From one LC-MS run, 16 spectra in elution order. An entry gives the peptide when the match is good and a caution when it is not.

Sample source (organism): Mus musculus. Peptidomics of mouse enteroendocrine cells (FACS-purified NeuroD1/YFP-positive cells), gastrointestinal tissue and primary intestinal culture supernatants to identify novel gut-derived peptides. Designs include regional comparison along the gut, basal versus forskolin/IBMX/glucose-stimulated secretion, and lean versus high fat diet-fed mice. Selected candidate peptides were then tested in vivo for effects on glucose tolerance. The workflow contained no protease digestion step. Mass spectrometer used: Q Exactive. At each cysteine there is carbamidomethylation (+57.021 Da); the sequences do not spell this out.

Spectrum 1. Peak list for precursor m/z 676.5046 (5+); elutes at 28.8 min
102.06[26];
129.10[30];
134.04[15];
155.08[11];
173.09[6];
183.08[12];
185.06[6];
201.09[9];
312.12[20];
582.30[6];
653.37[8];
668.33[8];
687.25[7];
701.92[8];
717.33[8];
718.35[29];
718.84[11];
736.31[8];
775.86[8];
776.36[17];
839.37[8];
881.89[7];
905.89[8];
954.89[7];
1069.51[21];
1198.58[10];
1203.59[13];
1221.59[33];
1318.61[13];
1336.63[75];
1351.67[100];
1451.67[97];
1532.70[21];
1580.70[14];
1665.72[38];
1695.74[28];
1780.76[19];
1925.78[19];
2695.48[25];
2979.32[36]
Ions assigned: no assignments
Sequences that fit: none found

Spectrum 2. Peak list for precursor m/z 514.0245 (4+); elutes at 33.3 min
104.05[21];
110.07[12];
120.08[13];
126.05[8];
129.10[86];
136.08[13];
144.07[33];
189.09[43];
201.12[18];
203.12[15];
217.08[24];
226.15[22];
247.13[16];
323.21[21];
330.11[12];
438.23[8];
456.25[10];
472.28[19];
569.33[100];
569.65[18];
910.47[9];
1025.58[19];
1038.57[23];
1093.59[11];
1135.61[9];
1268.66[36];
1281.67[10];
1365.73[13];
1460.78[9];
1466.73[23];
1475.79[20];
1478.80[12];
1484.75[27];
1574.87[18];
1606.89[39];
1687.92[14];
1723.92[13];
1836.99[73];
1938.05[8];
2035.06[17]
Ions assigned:
- 247.13: y2+
- 472.28: y4+
- 569.33: y5+
- 1093.59: y12+
- 1478.80: y15+
- 1606.89: y16+
- 1836.99: y18+
- 1938.05: y19+
- 217.08: b2+
- 1484.75: b15+
- 1460.78: y15-H2O+
- 330.11: b3-H2O+
- 1281.67: b12-H2O+
- 1466.73: b15-H2O+
- 189.09: a2+
- 226.15: int. PK
- 323.21: int. PPK
- 438.23: int. PPKD
- 104.05: immonium M
Sequences that fit: {"DTMVKEQKGKGPGGAPPKDL": 0.90}
Mods: none
Calculated mass: 2052.0674 Da
Mass error: +0.7 ppm
Taxon: Mus musculus

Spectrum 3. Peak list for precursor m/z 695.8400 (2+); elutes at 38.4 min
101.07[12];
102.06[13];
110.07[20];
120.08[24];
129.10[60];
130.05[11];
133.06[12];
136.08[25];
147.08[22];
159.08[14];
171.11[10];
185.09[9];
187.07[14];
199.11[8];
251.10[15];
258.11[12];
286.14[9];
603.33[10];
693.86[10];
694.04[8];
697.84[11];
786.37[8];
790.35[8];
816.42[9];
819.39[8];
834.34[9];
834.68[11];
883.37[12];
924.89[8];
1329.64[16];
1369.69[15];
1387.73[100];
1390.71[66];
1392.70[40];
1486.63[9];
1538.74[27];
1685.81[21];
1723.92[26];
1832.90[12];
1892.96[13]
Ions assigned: no assignments
Sequences that fit: no reliable match

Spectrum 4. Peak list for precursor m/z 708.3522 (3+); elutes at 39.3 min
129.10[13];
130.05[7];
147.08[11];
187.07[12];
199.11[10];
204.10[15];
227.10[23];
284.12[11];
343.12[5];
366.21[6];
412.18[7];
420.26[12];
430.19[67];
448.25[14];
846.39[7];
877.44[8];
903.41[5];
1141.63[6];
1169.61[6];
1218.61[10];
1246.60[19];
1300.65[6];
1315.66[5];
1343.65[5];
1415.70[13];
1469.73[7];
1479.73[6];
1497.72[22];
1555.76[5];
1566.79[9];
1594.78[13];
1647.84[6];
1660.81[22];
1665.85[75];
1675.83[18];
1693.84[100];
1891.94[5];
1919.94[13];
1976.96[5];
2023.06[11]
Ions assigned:
- 147.08: y1+
- 204.10: y2+
- 430.19: y4+
- 877.44: y9+
- 130.05: b1+
- 187.07: b2+
- 846.39: b8+
- 903.41: b9+
- 1246.60: b13+
- 1343.65: b14+
- 1497.72: b16+
- 1594.78: b17+
- 1693.84: b18+
- 1919.94: b20+
- 1976.96: b21+
- 412.18: y4-H2O+
- 1479.73: b16-H2O+
- 1675.83: b18-H2O+
- 1218.61: a13+
- 1315.66: a14+
- 1469.73: a16+
- 1566.79: a17+
- 1665.85: a18+
- 1891.94: a20+
- 199.11: int. PE-CO
- 227.10: int. PE
- 284.12: int. PEG
- 448.25: int. PPGPV
Sequences that fit: {"[Acetyl]-SGESSRSLGKGSAPPGPVPEGQ": 0.99}
Mods: acetylation on the N-terminus
Calculated mass: 2122.0291 Da
Mass error: +2.7 ppm
Taxon: Mus musculus

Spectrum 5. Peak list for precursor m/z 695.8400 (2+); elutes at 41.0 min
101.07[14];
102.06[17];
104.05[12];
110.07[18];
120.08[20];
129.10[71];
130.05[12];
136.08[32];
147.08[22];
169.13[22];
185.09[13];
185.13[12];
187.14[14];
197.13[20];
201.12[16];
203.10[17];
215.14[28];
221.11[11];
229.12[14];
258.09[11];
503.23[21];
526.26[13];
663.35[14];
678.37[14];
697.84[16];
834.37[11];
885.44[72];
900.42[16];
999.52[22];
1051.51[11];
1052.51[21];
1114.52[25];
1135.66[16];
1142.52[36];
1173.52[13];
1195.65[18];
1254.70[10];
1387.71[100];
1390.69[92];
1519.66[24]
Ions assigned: no assignments
Sequences that fit: no peptide assigned

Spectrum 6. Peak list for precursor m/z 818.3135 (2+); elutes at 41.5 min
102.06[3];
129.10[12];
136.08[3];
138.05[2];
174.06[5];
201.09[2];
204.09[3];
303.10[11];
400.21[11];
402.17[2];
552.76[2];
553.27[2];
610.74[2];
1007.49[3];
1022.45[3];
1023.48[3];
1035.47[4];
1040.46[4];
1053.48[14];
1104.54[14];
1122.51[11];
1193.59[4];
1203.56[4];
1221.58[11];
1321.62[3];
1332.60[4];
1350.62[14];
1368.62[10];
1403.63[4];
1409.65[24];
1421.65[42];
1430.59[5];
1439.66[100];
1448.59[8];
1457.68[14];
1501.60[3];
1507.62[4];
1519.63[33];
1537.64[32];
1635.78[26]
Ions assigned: no assignments
Sequences that fit: unknown

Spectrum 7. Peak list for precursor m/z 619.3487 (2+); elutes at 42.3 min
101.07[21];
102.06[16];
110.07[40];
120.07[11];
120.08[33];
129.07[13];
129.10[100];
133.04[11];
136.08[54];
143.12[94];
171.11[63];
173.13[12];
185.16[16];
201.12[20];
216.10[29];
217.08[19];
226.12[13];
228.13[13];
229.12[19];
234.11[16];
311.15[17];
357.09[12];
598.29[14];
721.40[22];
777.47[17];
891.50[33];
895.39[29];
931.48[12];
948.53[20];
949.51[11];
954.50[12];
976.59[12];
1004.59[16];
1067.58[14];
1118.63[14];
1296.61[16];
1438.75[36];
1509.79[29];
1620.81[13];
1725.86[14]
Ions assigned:
- 120.07: y1+
- 234.11: y2+
- 598.29: y5+
- 954.50: y8+
- 1067.58: y9+
- 171.11: b2+
- 777.47: b7+
- 891.50: b8+
- 1004.59: b9+
- 1118.63: b10+
- 102.06: y1-H2O+
- 216.10: y2-H2O+
- 217.08: y2-NH3+
- 143.12: a2+
- 976.59: a9+
- 201.12: int. LD-CO
- 228.13: int. NL
- 229.12: int. LD
- 110.07: immonium H
Sequences that fit: {"AVLDKLHNLNT": 0.98}
Mods: none
Calculated mass: 1236.6826 Da
Mass error: +0.2 ppm

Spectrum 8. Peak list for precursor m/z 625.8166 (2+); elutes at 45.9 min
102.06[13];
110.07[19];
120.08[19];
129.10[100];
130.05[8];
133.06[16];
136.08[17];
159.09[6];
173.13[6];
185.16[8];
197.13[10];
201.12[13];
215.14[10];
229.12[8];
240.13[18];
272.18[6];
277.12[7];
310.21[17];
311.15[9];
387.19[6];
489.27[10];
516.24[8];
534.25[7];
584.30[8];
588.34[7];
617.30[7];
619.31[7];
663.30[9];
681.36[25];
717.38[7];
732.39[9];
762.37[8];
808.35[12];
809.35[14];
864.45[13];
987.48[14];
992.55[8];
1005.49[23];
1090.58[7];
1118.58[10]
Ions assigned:
- 133.06: y1+
- 489.27: y4+
- 588.34: y5+
- 717.38: y6+
- 864.45: y7+
- 992.55: y8+
- 130.05: b1+
- 387.19: b3+
- 534.25: b4+
- 663.30: b5+
- 762.37: b6+
- 1005.49: b8+
- 1118.58: b9+
- 229.12: y2-NH3+
- 516.24: b4-H2O+
- 987.48: b8-H2O+
- 102.06: a1+
- 1090.58: a9+
- 617.30: prec-NH3++
- 120.08: immonium F
Sequences that fit: {"[Acetyl]-SEKFEVKDLN": 0.99}
Mods: acetylation on the N-terminus
Calculated mass: 1249.6190 Da
Mass error: -0.3 ppm
Taxon: Mus musculus

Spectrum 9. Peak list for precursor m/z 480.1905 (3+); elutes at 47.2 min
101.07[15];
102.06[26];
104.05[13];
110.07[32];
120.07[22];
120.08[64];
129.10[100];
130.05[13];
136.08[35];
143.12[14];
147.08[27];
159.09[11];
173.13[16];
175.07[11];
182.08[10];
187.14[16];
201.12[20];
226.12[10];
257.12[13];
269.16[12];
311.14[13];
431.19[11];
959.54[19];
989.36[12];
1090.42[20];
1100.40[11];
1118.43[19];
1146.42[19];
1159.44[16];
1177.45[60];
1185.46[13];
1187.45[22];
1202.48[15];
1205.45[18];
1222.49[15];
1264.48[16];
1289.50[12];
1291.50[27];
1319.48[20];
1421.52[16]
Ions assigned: no assignments
Sequences that fit: not identified

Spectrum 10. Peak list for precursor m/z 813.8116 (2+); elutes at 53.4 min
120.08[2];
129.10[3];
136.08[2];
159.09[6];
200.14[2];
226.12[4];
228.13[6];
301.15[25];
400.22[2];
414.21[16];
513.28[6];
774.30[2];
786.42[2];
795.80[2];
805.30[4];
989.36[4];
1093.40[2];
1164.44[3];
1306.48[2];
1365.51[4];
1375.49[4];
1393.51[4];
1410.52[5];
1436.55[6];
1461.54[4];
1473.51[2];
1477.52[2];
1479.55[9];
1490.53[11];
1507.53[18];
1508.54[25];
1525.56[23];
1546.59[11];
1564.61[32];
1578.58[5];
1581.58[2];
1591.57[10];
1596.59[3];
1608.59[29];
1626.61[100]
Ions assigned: no assignments
Sequences that fit: unidentified

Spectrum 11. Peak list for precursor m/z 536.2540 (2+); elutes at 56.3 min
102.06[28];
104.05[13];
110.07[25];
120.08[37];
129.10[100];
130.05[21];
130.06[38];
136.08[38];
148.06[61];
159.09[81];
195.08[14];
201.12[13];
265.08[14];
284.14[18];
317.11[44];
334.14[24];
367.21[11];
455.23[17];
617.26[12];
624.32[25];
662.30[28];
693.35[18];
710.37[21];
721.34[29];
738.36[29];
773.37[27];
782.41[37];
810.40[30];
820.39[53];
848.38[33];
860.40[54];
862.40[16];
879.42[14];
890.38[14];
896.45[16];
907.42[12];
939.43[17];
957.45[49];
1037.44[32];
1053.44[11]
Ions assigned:
- 148.06: y1+
- 334.14: y2+
- 617.26: y4+
- 773.37: y5+
- 860.40: y6+
- 957.45: y7+
- 455.23: b4+
- 738.36: b6+
- 130.05: y1-H2O+
- 195.08: b2-NH3+
- 721.34: b6-NH3+
- 907.42: b7-NH3+
- 710.37: a6+
- 624.32: int. PSRPW
- 810.40: int. PSRPWW
- 102.06: immonium E
- 159.09: immonium W
Sequences that fit: {"NPSRPWWE": 0.98}
Mods: none
Calculated mass: 1070.4934 Da
Mass error: +0.1 ppm

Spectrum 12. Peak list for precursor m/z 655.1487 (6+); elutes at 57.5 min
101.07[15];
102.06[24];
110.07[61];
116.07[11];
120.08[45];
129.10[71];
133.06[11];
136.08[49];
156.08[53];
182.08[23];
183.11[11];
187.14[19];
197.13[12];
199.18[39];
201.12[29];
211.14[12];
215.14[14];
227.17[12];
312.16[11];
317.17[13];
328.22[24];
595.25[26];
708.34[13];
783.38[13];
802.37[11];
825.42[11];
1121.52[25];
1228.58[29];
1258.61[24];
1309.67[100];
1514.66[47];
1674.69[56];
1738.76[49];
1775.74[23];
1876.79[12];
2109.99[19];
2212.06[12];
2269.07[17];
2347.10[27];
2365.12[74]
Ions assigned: no assignments
Sequences that fit: unknown

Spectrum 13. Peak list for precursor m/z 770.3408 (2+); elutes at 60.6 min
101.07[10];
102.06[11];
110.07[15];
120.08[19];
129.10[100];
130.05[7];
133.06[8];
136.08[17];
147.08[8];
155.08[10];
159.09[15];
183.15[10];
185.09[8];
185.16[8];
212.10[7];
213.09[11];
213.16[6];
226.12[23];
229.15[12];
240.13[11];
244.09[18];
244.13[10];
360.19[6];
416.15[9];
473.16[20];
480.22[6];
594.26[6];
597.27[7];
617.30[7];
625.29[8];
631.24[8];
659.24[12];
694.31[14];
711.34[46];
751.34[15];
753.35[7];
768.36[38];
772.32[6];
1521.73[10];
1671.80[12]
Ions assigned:
- 711.34: y7+
- 768.36: y8+
- 244.09: b2+
- 473.16: b4+
- 659.24: b5+
- 772.32: b6+
- 597.27: y6-NH3+
- 694.31: y7-NH3+
- 751.34: y8-NH3+
- 631.24: a5+
- 416.15: int. NDW
- 594.26: int. PPNNNG
- 101.07: immonium Q
- 159.09: immonium W
Sequences that fit: {"DQNDWIGPPNNNGV": 0.90}
Mods: none
Calculated mass: 1538.6750 Da
Mass error: -5.2 ppm

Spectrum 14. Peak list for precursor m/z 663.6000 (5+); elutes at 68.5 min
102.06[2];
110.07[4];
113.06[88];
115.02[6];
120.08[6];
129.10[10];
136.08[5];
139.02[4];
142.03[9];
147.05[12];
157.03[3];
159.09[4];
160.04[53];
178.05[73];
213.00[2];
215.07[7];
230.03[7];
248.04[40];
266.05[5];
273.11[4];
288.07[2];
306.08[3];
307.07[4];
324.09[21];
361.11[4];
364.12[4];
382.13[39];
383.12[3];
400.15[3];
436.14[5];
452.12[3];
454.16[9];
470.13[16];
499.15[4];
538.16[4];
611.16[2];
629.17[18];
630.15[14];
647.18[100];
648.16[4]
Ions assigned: no assignments
Sequences that fit: no reliable match

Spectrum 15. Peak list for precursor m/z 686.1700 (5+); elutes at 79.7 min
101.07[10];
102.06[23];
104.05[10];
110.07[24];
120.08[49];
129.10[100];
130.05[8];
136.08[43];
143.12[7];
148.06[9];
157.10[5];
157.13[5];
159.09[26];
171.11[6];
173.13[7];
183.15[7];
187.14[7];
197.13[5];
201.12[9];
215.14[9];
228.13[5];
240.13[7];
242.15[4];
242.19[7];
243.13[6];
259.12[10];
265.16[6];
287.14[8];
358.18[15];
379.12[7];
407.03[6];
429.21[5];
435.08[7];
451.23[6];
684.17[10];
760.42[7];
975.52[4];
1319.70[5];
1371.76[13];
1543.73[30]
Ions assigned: no assignments
Sequences that fit: none found

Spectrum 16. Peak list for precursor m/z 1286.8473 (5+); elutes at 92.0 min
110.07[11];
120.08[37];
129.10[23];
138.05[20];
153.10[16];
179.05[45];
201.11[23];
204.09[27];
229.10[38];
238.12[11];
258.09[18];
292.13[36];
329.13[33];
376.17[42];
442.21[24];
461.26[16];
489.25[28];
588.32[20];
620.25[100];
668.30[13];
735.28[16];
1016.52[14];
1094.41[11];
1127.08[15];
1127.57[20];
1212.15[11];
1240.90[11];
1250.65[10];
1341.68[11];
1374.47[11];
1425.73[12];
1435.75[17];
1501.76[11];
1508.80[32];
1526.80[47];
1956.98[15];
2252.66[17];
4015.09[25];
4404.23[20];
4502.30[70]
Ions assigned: no assignments
Sequences that fit: unidentified